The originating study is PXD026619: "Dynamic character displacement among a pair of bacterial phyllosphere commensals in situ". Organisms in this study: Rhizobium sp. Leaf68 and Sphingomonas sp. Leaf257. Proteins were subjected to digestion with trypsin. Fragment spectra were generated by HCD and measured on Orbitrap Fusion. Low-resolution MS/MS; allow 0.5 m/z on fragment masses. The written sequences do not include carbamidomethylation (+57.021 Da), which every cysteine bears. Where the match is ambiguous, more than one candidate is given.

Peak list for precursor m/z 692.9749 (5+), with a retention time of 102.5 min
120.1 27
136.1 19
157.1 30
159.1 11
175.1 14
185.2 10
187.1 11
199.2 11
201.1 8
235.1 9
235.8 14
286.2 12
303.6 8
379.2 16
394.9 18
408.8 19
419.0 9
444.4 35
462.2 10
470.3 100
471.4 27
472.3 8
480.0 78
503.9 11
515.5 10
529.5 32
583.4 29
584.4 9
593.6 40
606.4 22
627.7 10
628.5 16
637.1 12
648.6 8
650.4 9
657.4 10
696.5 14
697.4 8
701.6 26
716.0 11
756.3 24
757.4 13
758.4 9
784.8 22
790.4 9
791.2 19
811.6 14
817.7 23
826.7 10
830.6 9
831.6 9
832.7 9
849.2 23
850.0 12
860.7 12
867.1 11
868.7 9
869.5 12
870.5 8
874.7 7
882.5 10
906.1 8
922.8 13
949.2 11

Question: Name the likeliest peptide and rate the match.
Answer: RAAAVHPIAAVQSEYSLWERDVEADILPVVR
Match probability: 0.99
Next best: none close

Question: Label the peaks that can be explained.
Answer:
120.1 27 unknown
136.1 19 imm(Y)
157.1 30 y1-H2O
159.1 11 imm(W)
175.1 14 y1
185.2 10 unknown
187.1 11 unknown
199.2 11 unknown
201.1 8 unknown
235.1 9 b5^2
235.8 14 unknown
286.2 12 unknown
303.6 8 unknown
379.2 16 unknown
394.9 18 unknown
408.8 19 b8^2
419.0 9 unknown
444.4 35 b9^2
462.2 10 unknown
470.3 100 y4
471.4 27 y4+i
472.3 8 unknown
480.0 78 b10^2
503.9 11 unknown
515.5 10 unknown
529.5 32 b11^2
583.4 29 y5
584.4 9 y5+i
593.6 40 b12^2
606.4 22 b6
627.7 10 unknown
628.5 16 unknown
637.1 12 b13^2
648.6 8 unknown
650.4 9 unknown
657.4 10 unknown
696.5 14 y6
697.4 8 y6+i
701.6 26 b14^2
716.0 11 unknown
756.3 24 unknown
757.4 13 unknown
758.4 9 unknown
784.8 22 unknown
790.4 9 unknown
791.2 19 unknown
811.6 14 y7
817.7 23 b16-H2O^2 or b22^3
826.7 10 b16^2
830.6 9 unknown
831.6 9 unknown
832.7 9 unknown
849.2 23 y14^2
850.0 12 unknown
860.7 12 unknown
867.1 11 unknown
868.7 9 unknown
869.5 12 unknown
870.5 8 unknown
874.7 7 b17-NH3^2
882.5 10 y8
906.1 8 unknown
922.8 13 unknown
949.2 11 y16^2

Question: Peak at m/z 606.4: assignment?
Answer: m/z 606.4 = b6; the first 6 residues (RAAAVH), charge 1+.

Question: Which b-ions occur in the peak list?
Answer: b5, b6, b8, b9, b10, b11, b12, b13, b14 and b16.